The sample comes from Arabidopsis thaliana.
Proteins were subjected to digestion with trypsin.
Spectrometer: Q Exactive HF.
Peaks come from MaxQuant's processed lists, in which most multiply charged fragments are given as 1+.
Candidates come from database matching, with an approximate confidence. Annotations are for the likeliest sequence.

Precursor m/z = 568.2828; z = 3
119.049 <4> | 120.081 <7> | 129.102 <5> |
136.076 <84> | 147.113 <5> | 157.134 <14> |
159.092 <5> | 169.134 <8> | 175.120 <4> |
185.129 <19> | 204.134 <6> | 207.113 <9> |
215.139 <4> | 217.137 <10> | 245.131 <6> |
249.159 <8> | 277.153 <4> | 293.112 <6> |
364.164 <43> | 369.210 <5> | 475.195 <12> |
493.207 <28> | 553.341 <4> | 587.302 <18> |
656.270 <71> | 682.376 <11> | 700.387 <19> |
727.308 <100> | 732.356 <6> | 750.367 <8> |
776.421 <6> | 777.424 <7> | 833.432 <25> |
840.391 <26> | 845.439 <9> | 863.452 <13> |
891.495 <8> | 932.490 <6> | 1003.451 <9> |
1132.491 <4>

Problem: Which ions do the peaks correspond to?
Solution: y1+ +K at 147.113, y2+ +G at 204.134, y3+ +C(+57.02) at 364.164, y4+ +E at 493.207, y5+ +Y at 656.270, y6+ +A at 727.308, y7+ +L at 840.391, y8+ +Y at 1003.451, y9+ +E at 1132.491, b2+ +IA at 185.129, b7+ at 700.387, b8+ +Y at 863.452, y1-H2O+ at 129.102, y4-H2O+ at 475.195, b7-H2O+ at 682.376, b8-H2O+ at 845.439, a2+ at 157.134, int. LT at 215.139, int. YL-CO at 249.159, int. YL at 277.153, int. EY at 293.112, Y immonium at 136.076

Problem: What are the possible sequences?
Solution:
1. IALTTAEYLAYEC(+57.02)GK 99%

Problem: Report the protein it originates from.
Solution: V-type proton ATPase subunit B2 (VHA-B2, Q9SZN1), residues 254 to 268 (shared; other genes: 9).

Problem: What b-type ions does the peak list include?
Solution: b2, b7 and b8.

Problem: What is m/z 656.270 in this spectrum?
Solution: Ion: y5+. m/z: 656.270. Corresponds to the last 5 residues (YECGK), charge 1+.